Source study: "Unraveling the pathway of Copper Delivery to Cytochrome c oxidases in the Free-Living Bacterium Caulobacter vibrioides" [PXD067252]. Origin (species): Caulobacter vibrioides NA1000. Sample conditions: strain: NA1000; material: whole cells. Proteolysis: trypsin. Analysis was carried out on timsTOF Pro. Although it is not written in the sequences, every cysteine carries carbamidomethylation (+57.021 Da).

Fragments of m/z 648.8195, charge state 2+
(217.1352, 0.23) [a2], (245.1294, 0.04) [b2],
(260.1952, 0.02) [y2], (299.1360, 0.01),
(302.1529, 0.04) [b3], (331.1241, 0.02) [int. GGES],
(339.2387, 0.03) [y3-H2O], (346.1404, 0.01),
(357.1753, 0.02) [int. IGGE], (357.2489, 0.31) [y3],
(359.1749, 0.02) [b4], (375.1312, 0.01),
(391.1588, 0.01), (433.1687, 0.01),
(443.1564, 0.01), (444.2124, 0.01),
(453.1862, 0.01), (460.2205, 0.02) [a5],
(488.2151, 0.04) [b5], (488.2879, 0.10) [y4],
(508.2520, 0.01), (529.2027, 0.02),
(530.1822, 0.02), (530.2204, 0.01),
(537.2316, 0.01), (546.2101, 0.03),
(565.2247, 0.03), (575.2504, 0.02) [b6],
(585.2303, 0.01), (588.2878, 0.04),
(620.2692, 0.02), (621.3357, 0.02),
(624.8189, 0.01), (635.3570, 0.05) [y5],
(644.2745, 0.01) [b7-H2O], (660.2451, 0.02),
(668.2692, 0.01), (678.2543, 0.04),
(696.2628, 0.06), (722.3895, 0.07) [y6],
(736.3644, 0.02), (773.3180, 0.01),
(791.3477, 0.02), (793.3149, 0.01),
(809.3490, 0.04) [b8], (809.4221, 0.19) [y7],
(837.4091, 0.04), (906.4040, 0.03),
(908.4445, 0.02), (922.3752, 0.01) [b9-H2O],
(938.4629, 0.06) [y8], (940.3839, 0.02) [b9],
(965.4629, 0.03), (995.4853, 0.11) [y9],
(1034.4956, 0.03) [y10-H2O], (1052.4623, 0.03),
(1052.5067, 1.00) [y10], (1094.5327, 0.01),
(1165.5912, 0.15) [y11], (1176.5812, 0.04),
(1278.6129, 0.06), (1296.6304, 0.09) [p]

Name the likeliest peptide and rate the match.
1. MIGGESSFMPLK, near certain, 99%

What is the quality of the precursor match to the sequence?
Since the calculated m/z is 648.8200, the error works out to -0.7 ppm.

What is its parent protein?
Protein translocase subunit SecY (secY, A0A0H3C710), residues 260 to 271.

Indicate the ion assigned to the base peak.
m/z 1052.5067 is y10: the last 10 residues (GGESSFMPLK), charge 1+.